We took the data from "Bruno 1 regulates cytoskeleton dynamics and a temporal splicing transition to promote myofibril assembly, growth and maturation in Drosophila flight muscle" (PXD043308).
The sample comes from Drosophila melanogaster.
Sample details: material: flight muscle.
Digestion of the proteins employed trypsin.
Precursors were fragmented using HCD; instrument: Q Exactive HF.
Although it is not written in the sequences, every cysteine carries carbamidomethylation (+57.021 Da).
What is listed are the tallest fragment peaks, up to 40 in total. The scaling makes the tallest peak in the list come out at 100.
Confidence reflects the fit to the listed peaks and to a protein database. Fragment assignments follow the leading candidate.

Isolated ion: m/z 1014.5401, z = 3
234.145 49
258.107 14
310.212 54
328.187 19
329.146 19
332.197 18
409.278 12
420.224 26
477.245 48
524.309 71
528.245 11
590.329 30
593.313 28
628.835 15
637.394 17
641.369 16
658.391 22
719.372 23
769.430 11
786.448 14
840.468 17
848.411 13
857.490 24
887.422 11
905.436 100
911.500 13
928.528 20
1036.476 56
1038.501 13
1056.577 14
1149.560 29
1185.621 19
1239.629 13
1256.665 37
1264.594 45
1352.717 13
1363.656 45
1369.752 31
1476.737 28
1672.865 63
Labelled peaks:
m/z 234.145: y2
m/z 420.224: y3
m/z 477.245: y4
m/z 590.329: y5
m/z 719.372: y6
m/z 848.411: y7
m/z 905.436: y8
m/z 1036.476: y9
m/z 1149.560: y10
m/z 1264.594: y11
m/z 1363.656: y12
m/z 1476.737: y13
m/z 1672.865: y15
m/z 332.197: b3
m/z 658.391: b6
m/z 786.448: b7
m/z 857.490: b8
m/z 928.528: b9
m/z 1056.577: b10
m/z 1185.621: b11
m/z 1256.665: b12
m/z 1369.752: b13
m/z 887.422: y8-H2O
m/z 641.369: b6-NH3
m/z 769.430: b7-NH3
m/z 840.468: b8-NH3
m/z 911.500: b9-NH3
m/z 1239.629: b12-NH3
m/z 1352.717: b13-NH3
m/z 258.107: internal QE
m/z 310.212: internal LPV
m/z 328.187: internal IVD
m/z 329.146: internal AQE
m/z 409.278: internal PVIV
m/z 524.309: internal PVIVD
m/z 637.394: internal PVIVDI
Matches:
1. LAFLNVQAAQEALPVIVDIMGEELGWSK (confident)
Mods: none | Calculated monoisotopic mass: 3040.5943 Da | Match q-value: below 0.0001 | Protein match: Glycerol-3-phosphate dehydrogenase (Gpo1, Q7K569) | Position in protein: 553-580 | Observed mass: 3040.598 Da